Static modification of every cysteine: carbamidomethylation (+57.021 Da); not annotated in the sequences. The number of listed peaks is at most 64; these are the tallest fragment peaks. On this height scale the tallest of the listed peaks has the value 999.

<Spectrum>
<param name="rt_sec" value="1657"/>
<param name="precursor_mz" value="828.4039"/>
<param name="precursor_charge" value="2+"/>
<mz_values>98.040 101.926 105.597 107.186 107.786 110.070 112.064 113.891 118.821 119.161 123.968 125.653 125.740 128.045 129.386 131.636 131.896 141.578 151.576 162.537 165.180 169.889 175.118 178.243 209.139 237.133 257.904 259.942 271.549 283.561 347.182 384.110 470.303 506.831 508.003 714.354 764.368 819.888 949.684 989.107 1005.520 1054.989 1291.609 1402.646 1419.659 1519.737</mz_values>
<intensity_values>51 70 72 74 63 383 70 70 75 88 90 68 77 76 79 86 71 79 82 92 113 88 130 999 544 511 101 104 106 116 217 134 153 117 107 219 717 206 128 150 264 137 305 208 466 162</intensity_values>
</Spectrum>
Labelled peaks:
| m/z | ion |
|---|---|
| 175.118 | y1 +R |
| 1005.520 | y8 |
| 1291.609 | y11 +NGD |
| 1419.659 | y12 +Q |
| 237.133 | b2 +HV |
| 1402.646 | y12-NH3 |
| 347.182 | b3-H2O |
| 209.139 | a2 |
| 819.888 | parent-NH3++ |
| 110.070 | Imm-H |
Likeliest peptide: HVQNGDYNGVLFHR (probable)
Calculated mass: 1654.7964 Da
Precursor error: -1.9 ppm
Explained intensity: 39%
Cleavages seen: 4 of 13
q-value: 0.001
Neutral mass: 1654.793 Da
Order not shown by the fragments: H1-V2, N4-D6, Y7-H13

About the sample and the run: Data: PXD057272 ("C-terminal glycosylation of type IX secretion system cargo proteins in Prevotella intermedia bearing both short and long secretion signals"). Sample origin: Prevotella intermedia ATCC 25611 = DSM 20706. Sample details: strain: ATCC 25611; medium: brain-heart infusion and tryptic soy broth with hemin, vitamin K and cysteine; time: 24 h growth. Protease used: trypsin. Mass spectrometer Orbitrap Fusion Lumos, fragmentation HCD.